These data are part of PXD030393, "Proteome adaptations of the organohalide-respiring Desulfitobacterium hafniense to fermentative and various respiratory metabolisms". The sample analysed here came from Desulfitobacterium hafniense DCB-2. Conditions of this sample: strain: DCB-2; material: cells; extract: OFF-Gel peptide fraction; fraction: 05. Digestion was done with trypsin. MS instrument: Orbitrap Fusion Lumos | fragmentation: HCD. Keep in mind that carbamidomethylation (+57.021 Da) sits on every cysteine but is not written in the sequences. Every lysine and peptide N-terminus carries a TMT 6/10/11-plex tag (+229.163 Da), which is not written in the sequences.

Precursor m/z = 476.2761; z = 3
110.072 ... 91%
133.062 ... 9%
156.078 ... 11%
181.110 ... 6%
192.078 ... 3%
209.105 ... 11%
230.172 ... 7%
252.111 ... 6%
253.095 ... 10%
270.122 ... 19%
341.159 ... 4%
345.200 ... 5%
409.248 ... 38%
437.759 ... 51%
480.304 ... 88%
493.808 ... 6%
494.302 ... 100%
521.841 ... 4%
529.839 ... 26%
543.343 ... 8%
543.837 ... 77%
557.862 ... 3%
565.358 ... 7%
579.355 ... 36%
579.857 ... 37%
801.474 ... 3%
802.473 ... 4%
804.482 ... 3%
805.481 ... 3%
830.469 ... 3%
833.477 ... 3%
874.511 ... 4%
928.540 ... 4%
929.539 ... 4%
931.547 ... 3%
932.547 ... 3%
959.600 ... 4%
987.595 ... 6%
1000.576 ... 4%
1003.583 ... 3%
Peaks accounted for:
y1+	133.062
y2+	270.122
y3+	341.159
b1+	345.200
b3++	409.248
b4+	874.511
b4++	437.759
b5+	987.595
b5++	494.302
b6++	543.837
b7++	579.355
y2-H2O+	252.111
y2-NH3+	253.095
a5+	959.600
internal-AH-CO	181.110
internal-AH	209.105
imm H	110.072
tag ion	230.172
b7++ 13C	579.857
Candidates, best first:
* DKDGIVAHN | 0.99
Modifications: only the fixed ones
Molecular formula: C56[13C]8H105N15[15N]2O19
Calculated monoisotopic mass: 1425.7982 Da
Error: +5.8 ppm
Explained intensity: 73%
Bond coverage: 7 of 8
Protein match: 4Fe-4S ferredoxin iron-sulfur binding domain protein (Dhaf_3360, B8G2M8)
Protein positions: 122-130
Protein's organism: Desulfitobacterium hafniense
Residues whose order the peaks leave open: K2-D3